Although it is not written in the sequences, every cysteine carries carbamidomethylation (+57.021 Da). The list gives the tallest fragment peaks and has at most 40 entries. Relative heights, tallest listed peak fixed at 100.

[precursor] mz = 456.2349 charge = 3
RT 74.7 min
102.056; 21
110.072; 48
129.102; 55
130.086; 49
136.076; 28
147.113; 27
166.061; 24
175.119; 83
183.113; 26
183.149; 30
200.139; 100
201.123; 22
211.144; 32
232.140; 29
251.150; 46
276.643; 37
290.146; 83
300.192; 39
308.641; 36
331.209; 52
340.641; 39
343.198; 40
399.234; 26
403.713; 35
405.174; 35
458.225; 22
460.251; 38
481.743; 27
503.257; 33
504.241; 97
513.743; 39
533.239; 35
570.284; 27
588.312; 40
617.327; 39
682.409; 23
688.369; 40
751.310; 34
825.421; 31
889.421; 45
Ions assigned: 200.139 = a_2, 175.119 = y_1, 331.209 = y_3, 110.072 = H immonium, 889.421 = y_8, 588.312 = y_5, 513.743 = y_9^2, 460.251 = y_4, 825.421 = y_8-CH4SO, 232.140 = y_2, 570.284 = y_10^2, 481.743 = y_9-CH4SO^2, 102.056 = E immonium
Likeliest peptide: NLLHGPM[Oxidation]QEVGR - highly likely, 90%
Elemental formula: C57H95N19O18S
Share of listed intensity explained: 36%
Observed mass: 1365.683 Da

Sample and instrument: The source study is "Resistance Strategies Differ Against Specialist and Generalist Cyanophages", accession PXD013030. Experimental condition: organism: Synechococcus; treatment: cyanophage infection. Digestion: trypsin. MS instrument: Q Exactive | fragmentation: HCD.